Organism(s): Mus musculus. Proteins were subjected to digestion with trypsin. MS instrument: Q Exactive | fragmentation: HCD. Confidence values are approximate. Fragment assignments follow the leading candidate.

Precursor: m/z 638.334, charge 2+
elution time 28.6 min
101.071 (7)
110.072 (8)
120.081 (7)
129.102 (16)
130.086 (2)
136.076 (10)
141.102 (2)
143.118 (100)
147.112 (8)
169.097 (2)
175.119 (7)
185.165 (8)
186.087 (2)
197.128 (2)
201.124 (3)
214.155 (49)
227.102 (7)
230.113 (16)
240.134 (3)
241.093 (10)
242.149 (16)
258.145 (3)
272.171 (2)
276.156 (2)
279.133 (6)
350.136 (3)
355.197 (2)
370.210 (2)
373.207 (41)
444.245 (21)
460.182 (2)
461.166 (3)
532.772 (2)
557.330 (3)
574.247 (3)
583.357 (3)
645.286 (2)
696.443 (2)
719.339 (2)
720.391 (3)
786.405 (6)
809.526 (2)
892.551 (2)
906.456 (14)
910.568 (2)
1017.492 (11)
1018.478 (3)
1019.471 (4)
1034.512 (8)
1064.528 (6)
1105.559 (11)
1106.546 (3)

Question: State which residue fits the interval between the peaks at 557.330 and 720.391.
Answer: The gap is 163.061, which matches tyrosine (Y), residue mass 163.063.

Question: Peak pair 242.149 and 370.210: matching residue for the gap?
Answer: The spacing comes out at 128.061. That corresponds to glutamine (Q), residue mass 128.059.

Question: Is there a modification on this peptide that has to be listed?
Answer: Yes, the peptide carries carbamidomethylation on the N-terminus.

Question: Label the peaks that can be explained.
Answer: a(1) = 143.118 | a(2) = 214.155 | y(3) = 373.207 | y(4) = 444.245 | b(2) = 242.149 | y(1)-H2O = 129.102 | y(8) = 906.456 | y(9)-NH3 = 1017.492 | y(10) = 1105.559 | imm. Y = 136.076 | y(9) = 1034.512 | y(1) = 147.112 | internal PE = 227.102 | imm. Q = 101.071 | y(6) = 720.391 | y(2)-H2O = 258.145 | internal GEY = 350.136 | y(5) = 557.330 | y(3)-H2O = 355.197 | y(1)-NH3 = 130.086 | b(6) = 719.339 | y(2) = 276.156 | internal AP = 169.097 | b(3) = 370.210 | internal AP-CO = 141.102 | internal QG = 186.087

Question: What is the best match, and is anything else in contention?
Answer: [+57.0215]-LAQGEYIAPEK
ID confidence: very likely, 90%
Other candidates: none